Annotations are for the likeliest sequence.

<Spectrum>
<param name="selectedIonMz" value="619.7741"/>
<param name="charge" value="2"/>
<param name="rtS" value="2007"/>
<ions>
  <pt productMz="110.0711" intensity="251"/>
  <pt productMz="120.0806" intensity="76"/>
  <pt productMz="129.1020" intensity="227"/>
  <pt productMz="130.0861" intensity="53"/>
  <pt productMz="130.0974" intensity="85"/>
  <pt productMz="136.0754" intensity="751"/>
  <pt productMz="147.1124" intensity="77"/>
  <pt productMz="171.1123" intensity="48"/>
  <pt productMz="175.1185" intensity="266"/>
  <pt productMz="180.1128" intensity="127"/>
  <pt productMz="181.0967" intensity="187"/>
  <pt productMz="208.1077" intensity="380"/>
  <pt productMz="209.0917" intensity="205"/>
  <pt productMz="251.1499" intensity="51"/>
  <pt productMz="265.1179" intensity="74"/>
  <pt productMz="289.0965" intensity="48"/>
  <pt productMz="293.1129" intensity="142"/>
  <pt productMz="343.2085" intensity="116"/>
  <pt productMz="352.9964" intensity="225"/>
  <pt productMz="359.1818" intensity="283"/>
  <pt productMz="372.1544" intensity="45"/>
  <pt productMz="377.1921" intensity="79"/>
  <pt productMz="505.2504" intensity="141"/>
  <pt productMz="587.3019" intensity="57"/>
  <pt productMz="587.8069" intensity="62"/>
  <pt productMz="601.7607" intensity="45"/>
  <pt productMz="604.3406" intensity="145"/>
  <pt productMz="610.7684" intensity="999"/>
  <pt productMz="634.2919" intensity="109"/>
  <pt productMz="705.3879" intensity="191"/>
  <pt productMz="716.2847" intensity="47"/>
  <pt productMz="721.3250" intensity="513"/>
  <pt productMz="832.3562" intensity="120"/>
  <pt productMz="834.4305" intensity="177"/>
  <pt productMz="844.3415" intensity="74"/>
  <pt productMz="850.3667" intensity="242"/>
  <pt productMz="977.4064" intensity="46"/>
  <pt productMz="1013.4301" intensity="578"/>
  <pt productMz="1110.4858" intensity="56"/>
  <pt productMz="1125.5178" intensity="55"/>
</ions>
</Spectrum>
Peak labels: 175.1185: y1; 377.1921: y2; 505.2504: y3; 634.2919: y4; 721.3250: y5; 850.3667: y6; 1013.4301: y7; 1110.4858: y8; 359.1818: y2-18; 832.3562: y6-18; 208.1077: b2-18; 209.0917: b2-17; 372.1544: b3-17; 716.2847: b6-18; 844.3415: b7-18; 610.7684: precursor-18^2+; 265.1179: internal YE-28; 293.1129: internal YE; 136.0754: Imm-Y
Peptide: QPYESEQW[Oxidation]R
Estimated confidence: 90%
Mods: oxidation on W8
Elemental formula: C54H75N15O19
Calculated monoisotopic mass: 1237.5364 Da
Precursor mass error: -2.2 ppm
Cleavages seen: 8 of 8
Precursor neutral mass: 1237.534 Da
Residues the ladder does not order: none

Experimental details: Alkaline extraction (pH 12.5), acid precipitation (pH 4.5), resolubilization at pH 7.2, 3 kDa ultrafiltration; DTT/IAA, S-trap trypsin digestion; nanoLC C18 100-min gradient, Orbitrap Exploris 480 DDA. Recorded for this sample: organism: Brassica napus; material: rapeseed protein isolate; extract: alkaline extraction, acid precipitation, soluble at pH 7.2, ultrafiltration 3 kDa. The proteins were cleaved with trypsin. Acquisition: HCD on Orbitrap Exploris 480.